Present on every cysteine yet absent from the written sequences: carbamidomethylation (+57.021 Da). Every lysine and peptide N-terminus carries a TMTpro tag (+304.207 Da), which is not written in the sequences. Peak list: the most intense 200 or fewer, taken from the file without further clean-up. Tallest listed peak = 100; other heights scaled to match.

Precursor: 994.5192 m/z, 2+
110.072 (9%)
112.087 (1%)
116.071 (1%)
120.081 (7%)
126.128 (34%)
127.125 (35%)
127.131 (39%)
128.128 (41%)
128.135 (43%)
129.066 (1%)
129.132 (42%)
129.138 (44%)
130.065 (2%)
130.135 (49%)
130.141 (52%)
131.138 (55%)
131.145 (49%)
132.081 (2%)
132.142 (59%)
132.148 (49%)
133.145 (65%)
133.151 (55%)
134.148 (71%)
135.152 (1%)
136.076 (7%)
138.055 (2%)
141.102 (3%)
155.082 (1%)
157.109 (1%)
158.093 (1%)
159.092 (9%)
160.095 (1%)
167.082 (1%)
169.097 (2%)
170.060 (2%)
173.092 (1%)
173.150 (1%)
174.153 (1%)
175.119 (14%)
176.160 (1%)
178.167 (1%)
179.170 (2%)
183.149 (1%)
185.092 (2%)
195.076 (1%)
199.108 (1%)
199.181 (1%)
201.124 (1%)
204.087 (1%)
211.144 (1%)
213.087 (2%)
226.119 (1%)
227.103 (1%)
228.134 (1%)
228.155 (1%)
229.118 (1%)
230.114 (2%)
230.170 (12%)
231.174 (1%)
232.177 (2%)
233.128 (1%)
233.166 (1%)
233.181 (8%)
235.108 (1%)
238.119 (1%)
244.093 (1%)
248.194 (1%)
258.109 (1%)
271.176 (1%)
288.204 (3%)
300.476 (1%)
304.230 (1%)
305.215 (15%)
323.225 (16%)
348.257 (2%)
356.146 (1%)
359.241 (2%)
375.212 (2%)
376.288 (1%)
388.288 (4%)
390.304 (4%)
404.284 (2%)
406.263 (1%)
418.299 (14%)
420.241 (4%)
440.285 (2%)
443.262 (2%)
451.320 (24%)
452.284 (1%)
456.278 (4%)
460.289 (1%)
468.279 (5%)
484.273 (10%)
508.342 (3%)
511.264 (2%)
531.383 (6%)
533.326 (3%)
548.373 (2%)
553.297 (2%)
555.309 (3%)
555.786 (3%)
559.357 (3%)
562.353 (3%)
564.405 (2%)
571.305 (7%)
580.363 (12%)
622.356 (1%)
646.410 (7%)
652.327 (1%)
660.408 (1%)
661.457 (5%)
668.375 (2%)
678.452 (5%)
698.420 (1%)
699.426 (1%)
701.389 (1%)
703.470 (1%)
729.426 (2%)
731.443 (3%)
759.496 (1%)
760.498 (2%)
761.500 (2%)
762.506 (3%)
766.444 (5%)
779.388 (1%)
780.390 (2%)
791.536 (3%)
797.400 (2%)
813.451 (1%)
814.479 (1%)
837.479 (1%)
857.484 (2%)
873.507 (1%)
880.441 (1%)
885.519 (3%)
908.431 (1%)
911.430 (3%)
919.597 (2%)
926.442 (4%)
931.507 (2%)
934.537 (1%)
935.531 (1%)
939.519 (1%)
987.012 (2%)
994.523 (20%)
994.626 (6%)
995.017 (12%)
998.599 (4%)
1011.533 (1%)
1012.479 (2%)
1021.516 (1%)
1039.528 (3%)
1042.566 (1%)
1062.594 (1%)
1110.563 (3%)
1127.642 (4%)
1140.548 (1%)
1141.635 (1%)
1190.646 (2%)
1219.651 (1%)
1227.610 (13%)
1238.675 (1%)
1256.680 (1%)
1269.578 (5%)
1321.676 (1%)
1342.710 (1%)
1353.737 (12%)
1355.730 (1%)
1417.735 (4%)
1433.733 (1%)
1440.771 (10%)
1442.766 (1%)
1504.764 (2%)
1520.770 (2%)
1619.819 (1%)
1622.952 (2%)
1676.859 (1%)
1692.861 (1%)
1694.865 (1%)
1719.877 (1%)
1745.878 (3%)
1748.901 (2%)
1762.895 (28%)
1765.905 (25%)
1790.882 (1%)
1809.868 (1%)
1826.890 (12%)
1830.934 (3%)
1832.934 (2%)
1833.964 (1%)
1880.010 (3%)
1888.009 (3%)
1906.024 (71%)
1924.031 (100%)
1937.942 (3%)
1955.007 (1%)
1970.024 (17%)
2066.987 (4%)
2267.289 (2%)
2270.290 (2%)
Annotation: nothing assigned
Ranked matches: unassigned
Measured neutral mass: 1987.024 Da

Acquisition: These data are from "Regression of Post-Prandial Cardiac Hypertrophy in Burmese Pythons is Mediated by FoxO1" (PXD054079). Sample origin: Python bivittatus. The sample: material: heart ventricle tissue; mixed: pooled feeding timepoints (TMT multiplex). The protease here was trypsin. Instrument: Q Exactive HF-X. Processing: isotope clusters collapsed and converted to charge 1; other peaks left as measured.